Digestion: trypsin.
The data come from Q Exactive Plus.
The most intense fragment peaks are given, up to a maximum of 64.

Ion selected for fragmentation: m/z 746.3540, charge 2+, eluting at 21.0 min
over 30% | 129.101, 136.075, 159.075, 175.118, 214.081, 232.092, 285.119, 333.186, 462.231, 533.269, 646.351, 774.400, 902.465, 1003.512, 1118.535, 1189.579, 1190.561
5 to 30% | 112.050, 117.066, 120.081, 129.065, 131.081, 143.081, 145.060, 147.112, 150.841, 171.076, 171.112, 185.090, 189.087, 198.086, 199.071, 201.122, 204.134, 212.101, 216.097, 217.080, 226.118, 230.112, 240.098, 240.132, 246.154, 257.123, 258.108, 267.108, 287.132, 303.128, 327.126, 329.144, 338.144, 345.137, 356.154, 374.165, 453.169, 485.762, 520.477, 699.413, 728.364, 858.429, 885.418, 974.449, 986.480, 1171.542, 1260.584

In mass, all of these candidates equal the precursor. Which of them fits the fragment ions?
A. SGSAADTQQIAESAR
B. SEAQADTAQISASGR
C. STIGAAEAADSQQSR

Answer: A
Series b and y, matched ions: 15 for A, 3 for B and 4 for C.

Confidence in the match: 99%
Peak labels:
- a2, 117.07
- int SA-CO, 131.08
- int AA, 143.08
- b2, 145.06
- int SA, 159.08
- y1, 175.12
- int DT-CO, 189.09
- int GSA-H2O, 198.09
- int DT-H2O, 199.07
- int TQ-H2O, 212.10
- b3-H2O, 214.08
- int GSA, 216.10
- int DT, 217.08
- int TQ, 230.11
- b3, 232.09
- y2, 246.15
- int QQ, 257.12
- int AAD, 258.11
- b4-H2O, 285.12
- int GSAA, 287.13
- b4, 303.13
- int DTQ-H2O, 327.13
- y3, 333.19
- int DTQ, 345.14
- b5-H2O, 356.15
- b5, 374.17
- y4, 462.23
- y5, 533.27
- y6, 646.35
- y7, 774.40
- y8, 902.47
- y9-NH3, 986.48
- y9, 1003.51
- y10, 1118.54
- y11, 1189.58